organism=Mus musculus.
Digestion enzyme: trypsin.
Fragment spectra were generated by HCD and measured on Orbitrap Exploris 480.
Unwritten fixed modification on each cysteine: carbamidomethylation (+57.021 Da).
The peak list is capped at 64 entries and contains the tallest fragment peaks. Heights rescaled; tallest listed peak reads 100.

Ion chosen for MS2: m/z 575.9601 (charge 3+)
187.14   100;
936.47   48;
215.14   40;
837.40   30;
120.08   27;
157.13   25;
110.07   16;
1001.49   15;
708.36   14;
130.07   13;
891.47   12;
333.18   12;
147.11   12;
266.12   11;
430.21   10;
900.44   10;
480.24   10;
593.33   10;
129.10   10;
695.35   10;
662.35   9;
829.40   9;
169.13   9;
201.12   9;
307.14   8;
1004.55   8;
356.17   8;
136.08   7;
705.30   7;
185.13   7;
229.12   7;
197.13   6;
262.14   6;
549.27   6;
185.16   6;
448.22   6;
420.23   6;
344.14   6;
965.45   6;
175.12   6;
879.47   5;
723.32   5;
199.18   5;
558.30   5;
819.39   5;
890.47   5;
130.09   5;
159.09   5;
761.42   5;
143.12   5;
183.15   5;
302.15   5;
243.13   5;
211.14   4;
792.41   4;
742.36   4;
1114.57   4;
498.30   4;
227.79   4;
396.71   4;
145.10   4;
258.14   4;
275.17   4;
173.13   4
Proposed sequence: HQPSWSLEVLELCK
Confidence in the match: 99%
Formula: C77H120N20O23S | Calculated mass: 1724.8556 Da | Precursor mass error: +1.7 ppm | Explained intensity: 17% | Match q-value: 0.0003 | Protein match: Adenosine deaminase (Ada, P03958) | Residues the ladder does not order: H1-Q2, P3-S6
Fragment annotation: y1 = 147.11, y2 = 307.14, y3 = 420.23, y4 = 549.27, y5 = 662.35, y6 = 761.42, y7 = 890.47, b2 = 266.12, b6 = 723.32, b8 = 965.45, y1-H2O = 129.10, y1-NH3 = 130.09, b6-H2O = 705.30, Imm-H = 110.07, Imm-W = 159.09
Probable co-eluting peptide: TLVEDLFADK (2+, m/z 575.80): b2 = 215.14, y2 = 262.14, y3 = 333.18, y5 = 593.33, y6 = 708.36, y7 = 837.40, y8 = 936.47